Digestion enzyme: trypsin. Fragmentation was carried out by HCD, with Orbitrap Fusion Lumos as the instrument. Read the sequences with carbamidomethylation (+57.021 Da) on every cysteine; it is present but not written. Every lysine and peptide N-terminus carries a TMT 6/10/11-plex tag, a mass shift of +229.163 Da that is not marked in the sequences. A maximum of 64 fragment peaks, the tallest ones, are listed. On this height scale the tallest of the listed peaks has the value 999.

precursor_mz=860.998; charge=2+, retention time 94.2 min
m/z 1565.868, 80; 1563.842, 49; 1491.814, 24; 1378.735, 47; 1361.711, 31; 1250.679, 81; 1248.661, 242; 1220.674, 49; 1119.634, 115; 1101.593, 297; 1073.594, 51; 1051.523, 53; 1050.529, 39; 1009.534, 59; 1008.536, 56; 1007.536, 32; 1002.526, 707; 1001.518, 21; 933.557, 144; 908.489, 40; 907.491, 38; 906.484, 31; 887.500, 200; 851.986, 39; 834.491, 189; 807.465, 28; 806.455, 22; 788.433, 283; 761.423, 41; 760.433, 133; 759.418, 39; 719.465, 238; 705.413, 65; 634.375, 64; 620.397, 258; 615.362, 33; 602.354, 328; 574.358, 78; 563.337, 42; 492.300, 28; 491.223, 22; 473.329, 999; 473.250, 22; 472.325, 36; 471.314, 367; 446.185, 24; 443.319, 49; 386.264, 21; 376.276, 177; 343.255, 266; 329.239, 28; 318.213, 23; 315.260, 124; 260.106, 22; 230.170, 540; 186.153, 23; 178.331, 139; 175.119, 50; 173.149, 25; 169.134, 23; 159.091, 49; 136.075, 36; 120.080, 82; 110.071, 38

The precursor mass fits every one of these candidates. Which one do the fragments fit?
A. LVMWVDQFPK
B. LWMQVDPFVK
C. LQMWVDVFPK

Select C (LQMWVDVFPK). For the b and y ions, the match counts are 7 for A, 9 for B and 17 for C.

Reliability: very strong, 99%
Explained peaks: immonium F 120.080, immonium W 159.091, intact tag 230.170, int QM 260.106, a1+ 315.260, b1+ 343.255, y1+ 376.276, a2+ 443.319, int QMW 446.185, b2+ 471.314, y2+ 473.329, a3+ 574.358, b3+ 602.354, y3+ 620.397, y4+ 719.465, a4+ 760.433, b4+ 788.433, y5+ 834.491, precursor-H2O++ 851.986, b5+ 887.500, y6+ 933.557, b6+ 1002.526, a7+ 1073.594, b7+ 1101.593, y7+ 1119.634, a8+ 1220.674, b8+ 1248.661, y8+ 1250.679, y9-NH3+ 1361.711, y9+ 1378.735
Looks chimeric with: VYAAATEDMDCLTFGSPVLMR, charge 3, m/z 859.42; its peaks: y1+ 175.119, b2+ 492.300, b3+ 563.337, y5+ 615.362, b4+ 634.375, b5+ 705.413, y7+ 759.418, b6+ 806.455, y8+ 906.484, y9+ 1007.536, b8+ 1050.529